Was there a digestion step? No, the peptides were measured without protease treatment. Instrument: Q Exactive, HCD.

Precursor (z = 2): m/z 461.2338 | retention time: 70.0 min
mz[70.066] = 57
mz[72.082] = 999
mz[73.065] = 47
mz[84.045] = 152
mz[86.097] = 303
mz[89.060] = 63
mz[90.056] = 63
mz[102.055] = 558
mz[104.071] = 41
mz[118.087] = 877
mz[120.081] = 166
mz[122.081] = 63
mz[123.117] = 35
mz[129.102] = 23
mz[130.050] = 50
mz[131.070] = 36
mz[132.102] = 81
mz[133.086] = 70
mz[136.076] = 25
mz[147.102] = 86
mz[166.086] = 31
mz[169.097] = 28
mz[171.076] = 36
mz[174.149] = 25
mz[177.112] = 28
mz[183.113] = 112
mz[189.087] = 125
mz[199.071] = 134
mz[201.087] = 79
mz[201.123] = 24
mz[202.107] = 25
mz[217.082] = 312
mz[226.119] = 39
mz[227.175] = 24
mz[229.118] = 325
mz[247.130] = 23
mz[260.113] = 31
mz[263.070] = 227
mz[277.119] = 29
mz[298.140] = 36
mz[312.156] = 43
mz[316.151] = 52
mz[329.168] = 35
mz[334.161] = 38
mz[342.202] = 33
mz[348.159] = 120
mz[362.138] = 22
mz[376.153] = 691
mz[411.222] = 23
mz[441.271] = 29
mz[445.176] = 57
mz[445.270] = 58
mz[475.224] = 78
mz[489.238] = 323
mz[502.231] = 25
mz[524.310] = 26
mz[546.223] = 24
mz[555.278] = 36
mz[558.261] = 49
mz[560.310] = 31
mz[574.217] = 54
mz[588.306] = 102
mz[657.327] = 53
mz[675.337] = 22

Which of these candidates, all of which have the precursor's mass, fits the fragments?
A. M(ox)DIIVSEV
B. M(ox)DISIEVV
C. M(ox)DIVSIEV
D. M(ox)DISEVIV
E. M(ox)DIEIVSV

The answer is M(ox)DIIVSEV, option A.

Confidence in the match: almost certain
Annotation:
72.082	immonium V
84.045	immonium E-H2O
86.097	immonium L/I
102.055	immonium E
118.087	y1
189.087	int. SE-CO
199.071	b2-CH4SO
217.082	int. SE
227.175	int. II
229.118	y2-H2O
247.130	y2
263.070	b2
312.156	b3-CH4SO
316.151	y3-H2O
334.161	y3
342.202	int. DII
348.159	a3
376.153	b3
441.271	int. DIIV
489.238	b4
524.310	b5-CH4SO
560.310	a5
588.306	b5
657.327	b6-H2O
675.337	b6